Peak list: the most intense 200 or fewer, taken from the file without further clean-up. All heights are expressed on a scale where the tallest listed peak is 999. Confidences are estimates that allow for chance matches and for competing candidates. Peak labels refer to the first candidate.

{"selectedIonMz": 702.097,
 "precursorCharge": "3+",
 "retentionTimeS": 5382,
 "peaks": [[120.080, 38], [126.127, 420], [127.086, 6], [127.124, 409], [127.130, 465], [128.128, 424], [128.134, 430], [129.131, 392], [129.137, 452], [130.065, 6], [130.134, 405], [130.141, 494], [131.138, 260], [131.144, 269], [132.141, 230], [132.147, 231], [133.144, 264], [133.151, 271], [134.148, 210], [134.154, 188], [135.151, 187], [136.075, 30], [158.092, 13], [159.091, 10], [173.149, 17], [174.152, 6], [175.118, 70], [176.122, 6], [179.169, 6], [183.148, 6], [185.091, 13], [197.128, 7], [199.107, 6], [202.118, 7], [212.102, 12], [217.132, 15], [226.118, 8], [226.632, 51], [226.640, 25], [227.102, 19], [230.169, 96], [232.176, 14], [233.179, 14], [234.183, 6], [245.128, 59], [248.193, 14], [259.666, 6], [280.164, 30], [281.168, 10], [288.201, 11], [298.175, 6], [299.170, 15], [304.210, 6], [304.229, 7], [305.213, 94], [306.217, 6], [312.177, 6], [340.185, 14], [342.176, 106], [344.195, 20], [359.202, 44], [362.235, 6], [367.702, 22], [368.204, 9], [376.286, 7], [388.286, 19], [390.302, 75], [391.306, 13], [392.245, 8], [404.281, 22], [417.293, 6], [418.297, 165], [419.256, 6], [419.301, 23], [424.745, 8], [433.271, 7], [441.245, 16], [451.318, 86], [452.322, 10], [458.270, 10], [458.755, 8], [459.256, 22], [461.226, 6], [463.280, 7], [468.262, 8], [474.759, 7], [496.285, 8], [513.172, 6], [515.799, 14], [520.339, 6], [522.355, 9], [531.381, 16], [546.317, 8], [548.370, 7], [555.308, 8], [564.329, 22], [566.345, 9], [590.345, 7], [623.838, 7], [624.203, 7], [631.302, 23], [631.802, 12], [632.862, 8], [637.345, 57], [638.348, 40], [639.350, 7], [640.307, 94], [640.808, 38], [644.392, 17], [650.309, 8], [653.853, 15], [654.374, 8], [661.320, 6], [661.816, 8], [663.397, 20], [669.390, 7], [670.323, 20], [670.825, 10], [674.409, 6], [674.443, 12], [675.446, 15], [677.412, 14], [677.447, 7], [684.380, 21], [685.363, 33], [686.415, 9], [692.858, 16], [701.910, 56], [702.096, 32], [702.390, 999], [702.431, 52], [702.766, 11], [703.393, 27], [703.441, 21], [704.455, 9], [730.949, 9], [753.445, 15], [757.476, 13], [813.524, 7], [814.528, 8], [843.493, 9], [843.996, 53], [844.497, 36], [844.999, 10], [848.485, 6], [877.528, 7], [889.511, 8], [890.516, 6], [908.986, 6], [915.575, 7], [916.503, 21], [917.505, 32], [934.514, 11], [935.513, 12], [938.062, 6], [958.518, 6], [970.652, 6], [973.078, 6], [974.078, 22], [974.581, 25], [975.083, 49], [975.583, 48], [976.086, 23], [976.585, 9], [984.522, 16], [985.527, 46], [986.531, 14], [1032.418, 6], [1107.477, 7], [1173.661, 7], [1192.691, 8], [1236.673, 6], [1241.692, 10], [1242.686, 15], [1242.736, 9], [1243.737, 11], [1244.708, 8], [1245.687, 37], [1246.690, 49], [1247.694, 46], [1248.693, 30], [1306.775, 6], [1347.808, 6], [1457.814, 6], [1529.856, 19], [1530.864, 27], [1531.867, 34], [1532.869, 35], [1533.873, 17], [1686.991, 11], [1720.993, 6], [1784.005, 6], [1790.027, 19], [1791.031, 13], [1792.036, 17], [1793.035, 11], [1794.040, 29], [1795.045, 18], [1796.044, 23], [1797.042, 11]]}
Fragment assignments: 451.32 (y1); 970.65 (y3); 1347.81 (y6); 674.41 (y6^2); 730.95 (y7^2); 1686.99 (y9); 844.00 (y9^2); 418.30 (b1); 644.39 (b3); 757.48 (b4); 390.30 (a1); 702.10 (prec^3); 120.08 (imm. F); 305.21 (intact tag); 126.13 (tag reporter); 127.12 (tag reporter); 127.13 (tag reporter); 128.13 (tag reporter); 128.13 (tag reporter); 129.13 (tag reporter); 129.14 (tag reporter); 130.13 (tag reporter); 130.14 (tag reporter); 131.14 (tag reporter); 131.14 (tag reporter); 132.14 (tag reporter); 132.15 (tag reporter); 133.14 (tag reporter); 133.15 (tag reporter); 134.15 (tag reporter); 134.15 (tag reporter); 135.15 (tag reporter); 306.22 (intact tag iso1); 391.31 (a1 iso1); 419.30 (b1 iso1); 452.32 (y1 iso1); 702.43 (prec^3 iso1); 702.77 (prec^3 iso2); 844.50 (y9^2 iso1); 845.00 (y9^2 iso2)
Peptide matches:
1. [TMTpro]-LPELFETSK[TMTpro]K[TMTpro] - 0.25

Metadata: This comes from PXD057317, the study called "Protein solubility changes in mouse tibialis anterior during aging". The biological material was derived from Mus musculus. Sample details: material: tibialis anterior muscle; fraction: 30. Peptides were produced with trypsin as the protease. Fragmentation: HCD; instrument: Orbitrap Exploris 480.